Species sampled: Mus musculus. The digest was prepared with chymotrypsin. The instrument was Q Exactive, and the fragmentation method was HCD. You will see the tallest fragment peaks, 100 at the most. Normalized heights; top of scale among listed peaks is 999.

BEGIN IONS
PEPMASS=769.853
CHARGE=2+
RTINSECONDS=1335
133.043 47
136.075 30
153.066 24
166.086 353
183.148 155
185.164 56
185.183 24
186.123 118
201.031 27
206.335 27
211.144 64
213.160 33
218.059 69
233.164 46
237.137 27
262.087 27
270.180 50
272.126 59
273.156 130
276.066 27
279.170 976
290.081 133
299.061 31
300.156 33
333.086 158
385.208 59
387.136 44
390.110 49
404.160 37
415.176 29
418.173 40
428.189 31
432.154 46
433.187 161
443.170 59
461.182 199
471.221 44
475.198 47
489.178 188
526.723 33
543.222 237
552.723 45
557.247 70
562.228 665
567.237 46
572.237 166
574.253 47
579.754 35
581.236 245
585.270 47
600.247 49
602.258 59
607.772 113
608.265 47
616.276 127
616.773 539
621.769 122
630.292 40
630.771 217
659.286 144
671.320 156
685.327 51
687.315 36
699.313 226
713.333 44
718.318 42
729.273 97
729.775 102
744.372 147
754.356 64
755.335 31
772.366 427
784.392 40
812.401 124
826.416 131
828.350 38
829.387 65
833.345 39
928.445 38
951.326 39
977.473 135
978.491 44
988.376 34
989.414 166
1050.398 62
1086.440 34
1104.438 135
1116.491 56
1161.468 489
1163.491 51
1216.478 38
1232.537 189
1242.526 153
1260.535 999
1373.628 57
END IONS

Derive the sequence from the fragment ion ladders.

Neutral mass 1537.691 Da (precursor m/z 769.853, 2+).

y ladder, read from the C-terminal end, beginning with water plus a proton (19.018):
y1 166.086: +147.068 = F
y2 279.170: +113.084 = L/I
y 977.473: +698.303 = an open gap
What remains between the final y ion and the whole peptide (MH+)? 561.23 = an open gap

b series, N-terminal end first, starting from the mass of a proton (1.007):
b 273.156: +272.149 = an open gap
b 433.187: +160.031 = C(+57.02)
b 562.228: +129.041 = E
b 659.286: +97.058 = P
b 772.366: +113.080 = L/I
b 829.387: +57.021 = G
b 989.414: +160.027 = C(+57.02)
b 1104.438: +115.024 = D
b 1161.468: +57.030 = G
b 1260.535: +99.067 = V
b 1373.628: +113.093 = L/I
Whole peptide (MH+, less water) minus the last b ion: 147.06 = F

The steps fix [272.149 Da]C[+57.0215]EPLGC[+57.0215]DGVLF, where a mass stands for residues that they leave open. Any L could be I.

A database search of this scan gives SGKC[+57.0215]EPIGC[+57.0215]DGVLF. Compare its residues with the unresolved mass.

272.149: SGK, 272.148 by calculation
Whole peptide: calculated 1537.691 Da, measured 1537.691.

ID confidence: very high, 99%
Labelled peaks: y1 (166.086); y2 (279.170); y9 (977.473); b3 (273.156); b4 (433.187); b5 (562.228); b6 (659.286); b7 (772.366); b8 (829.387); b9 (989.414); b10 (1104.438); b10++ (552.723); b11 (1161.468); b11++ (581.236); b12 (1260.535); b12++ (630.771); b13 (1373.628); b13++ (687.315); b4-H2O (415.176); b7-H2O (754.356); b7-NH3 (755.335); b10-H2O (1086.440); b11-H2O++ (572.237); b12-H2O (1242.526); b12-H2O++ (621.769); a7 (744.372); a12 (1232.537); int(PI-CO) (183.148); int(VL-CO) (185.164); int(GK) (186.123); int(PI) (211.144); int(VL) (213.160); int(GC[+57.0215]) (218.059); int(C[+57.0215]E-CO) (262.087); int(GVL) (270.180); int(DGV) (272.126); int(C[+57.0215]D) (276.066); int(C[+57.0215]E) (290.081); int(GC[+57.0215]D) (333.086); int(DGVL) (385.208); int(C[+57.0215]EP) (387.136); int(GC[+57.0215]DG) (390.110); int(KC[+57.0215]E) (418.173); int(C[+57.0215]DGV) (432.154); int(GKC[+57.0215]E) (475.198); int(PIGC[+57.0215]D) (543.222); int(PIGC[+57.0215]DG) (600.247); imm C(cam) (133.043)